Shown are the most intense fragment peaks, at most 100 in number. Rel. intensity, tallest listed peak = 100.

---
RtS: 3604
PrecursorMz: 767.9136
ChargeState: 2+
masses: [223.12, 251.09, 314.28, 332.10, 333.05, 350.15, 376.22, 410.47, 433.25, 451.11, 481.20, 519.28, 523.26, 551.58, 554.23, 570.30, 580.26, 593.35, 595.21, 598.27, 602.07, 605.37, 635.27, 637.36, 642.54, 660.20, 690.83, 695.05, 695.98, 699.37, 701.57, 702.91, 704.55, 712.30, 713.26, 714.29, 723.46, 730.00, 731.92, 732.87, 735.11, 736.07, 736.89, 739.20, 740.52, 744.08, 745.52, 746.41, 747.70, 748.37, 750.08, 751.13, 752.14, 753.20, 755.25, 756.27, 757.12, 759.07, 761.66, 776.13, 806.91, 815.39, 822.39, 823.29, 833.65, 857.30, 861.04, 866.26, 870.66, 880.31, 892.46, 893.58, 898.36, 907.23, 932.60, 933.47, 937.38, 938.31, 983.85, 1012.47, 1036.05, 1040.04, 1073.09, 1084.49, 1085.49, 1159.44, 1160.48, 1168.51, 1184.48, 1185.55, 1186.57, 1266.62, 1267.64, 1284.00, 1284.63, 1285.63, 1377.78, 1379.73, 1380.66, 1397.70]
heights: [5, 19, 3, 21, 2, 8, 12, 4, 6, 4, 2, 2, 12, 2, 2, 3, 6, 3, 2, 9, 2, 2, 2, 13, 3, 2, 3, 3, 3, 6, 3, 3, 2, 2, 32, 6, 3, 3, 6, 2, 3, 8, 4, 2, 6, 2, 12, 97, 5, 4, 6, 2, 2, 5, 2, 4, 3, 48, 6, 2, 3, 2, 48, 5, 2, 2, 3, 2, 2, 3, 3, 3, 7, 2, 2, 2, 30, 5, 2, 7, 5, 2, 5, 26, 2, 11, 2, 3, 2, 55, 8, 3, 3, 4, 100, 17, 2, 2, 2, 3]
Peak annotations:
376.22 → y1
523.26 → y2
637.36 → y3
822.39 → y5
937.38 → y6
1084.49 → y7
1185.55 → y8
1284.63 → y9
1397.70 → y10
699.37 → y10^2
251.09 → b2
350.15 → b3
451.11 → b4
598.27 → b5
713.26 → b6
898.36 → b8
1012.47 → b9
1159.44 → b10
748.37 → y4-NH3
1168.51 → y8-NH3
1266.62 → y9-H2O
1379.73 → y10-H2O
332.10 → b3-H2O
433.25 → b4-H2O
580.26 → b5-H2O
880.31 → b8-H2O
223.12 → a2
570.30 → a5
759.07 → parent-H2O^2
714.29 → b6 iso1
823.29 → y5 iso1
938.31 → y6 iso1
1085.49 → y7 iso1
1160.48 → b10 iso1
1186.57 → y8 iso1
1285.63 → y9 iso1
Ranking:
  HIVTFDGQNFK[TMT6plex], probability 99%
Modifications: a TMT 6/10/11-plex tag on K11; Precursor mass error: -1.1 ppm; Share of listed intensity explained: 65%; From protein: von Willebrand factor (VWF, P04275); Protein positions: 1957-1967; Protein's organism: Homo sapiens; Precursor neutral mass: 1533.813 Da; Residues the ladder does not order: G7-Q8

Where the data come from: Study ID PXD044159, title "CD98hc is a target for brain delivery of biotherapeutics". Material from Homo sapiens was analysed. The proteins were cleaved with trypsin. Spectra were acquired by CID fragmentation; the instrument was Orbitrap Fusion. Fragment masses are of low resolution, good to about 0.5 m/z.